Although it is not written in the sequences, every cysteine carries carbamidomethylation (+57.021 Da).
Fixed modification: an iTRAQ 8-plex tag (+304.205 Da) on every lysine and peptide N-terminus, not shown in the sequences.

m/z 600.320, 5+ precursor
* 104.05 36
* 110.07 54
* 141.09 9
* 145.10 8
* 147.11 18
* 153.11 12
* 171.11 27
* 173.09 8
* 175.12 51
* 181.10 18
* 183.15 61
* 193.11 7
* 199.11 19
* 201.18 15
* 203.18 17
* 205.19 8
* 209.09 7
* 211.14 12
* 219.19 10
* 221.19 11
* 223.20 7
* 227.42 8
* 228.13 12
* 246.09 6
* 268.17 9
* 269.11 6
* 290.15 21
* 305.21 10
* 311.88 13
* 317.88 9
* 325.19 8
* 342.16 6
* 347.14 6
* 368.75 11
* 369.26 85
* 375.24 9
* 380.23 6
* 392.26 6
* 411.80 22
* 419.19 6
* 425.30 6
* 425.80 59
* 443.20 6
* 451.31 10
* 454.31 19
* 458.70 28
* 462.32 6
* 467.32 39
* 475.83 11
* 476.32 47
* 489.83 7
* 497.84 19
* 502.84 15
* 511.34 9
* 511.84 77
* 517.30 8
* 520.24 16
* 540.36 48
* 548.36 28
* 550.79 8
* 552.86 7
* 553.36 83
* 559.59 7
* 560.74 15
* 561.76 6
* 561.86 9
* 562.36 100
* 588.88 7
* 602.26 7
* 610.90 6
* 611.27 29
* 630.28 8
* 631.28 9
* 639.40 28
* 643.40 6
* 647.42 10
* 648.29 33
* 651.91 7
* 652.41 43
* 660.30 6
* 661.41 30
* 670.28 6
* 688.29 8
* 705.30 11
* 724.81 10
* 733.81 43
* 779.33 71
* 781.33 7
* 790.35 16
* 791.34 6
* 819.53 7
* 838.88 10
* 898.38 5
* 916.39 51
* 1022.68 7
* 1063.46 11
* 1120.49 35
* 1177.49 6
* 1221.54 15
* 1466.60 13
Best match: KLTATPTPLGGMTGFHMQTEDR (prob. 99%)
Elemental formula: C116[13C]14H213N35[15N]2O39S2; Share of listed intensity explained: 72%; Bonds covered: 20 of 21
Fragment ions: 175.12: y1; 290.15: y2; 419.19: y3; 520.24: y4; 648.29: y5; 779.33: y6; 916.39: y7; 458.70: y7++; 1063.46: y8; 1120.49: y9; 560.74: y9++; 1221.54: y10; 611.27: y10++; 705.30: y12++; 1466.60: y13; 733.81: y13++; 790.35: y14++; 838.88: y15++; 559.59: y15+++; 369.26: b1++; 425.80: b2++; 476.32: b3++; 1022.68: b4; 511.84: b4++; 562.36: b5++; 610.90: b6++; 661.41: b7++; 630.28: y5-H2O; 631.28: y5-NH3; 898.38: y7-H2O; 602.26: y10-H2O++; 724.81: y13-H2O++; 467.32: b3-H2O++; 502.84: b4-H2O++; 553.36: b5-H2O++; 652.41: b7-H2O++; 171.11: int. LG; 173.09: int. TA; 181.10: int. TP-H2O; 183.15: int. PL-CO; 199.11: int. TP; 211.14: int. PL; 228.13: int. LGG; 246.09: int. GGM; 268.17: int. PLG; 269.11: int. HM; 325.19: int. PLGG; 347.14: int. GGMT; 443.20: int. TGFH; 104.05: imm M; 110.07: imm H

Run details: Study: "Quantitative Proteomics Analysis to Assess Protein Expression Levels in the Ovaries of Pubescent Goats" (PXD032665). Origin (species): Capra hircus. Sample conditions: strain: Anhui white goat; material: ovary; itraq mix: prepubertal and pubertal ovaries. Proteolysis: trypsin. Instrument used: Q Exactive HF.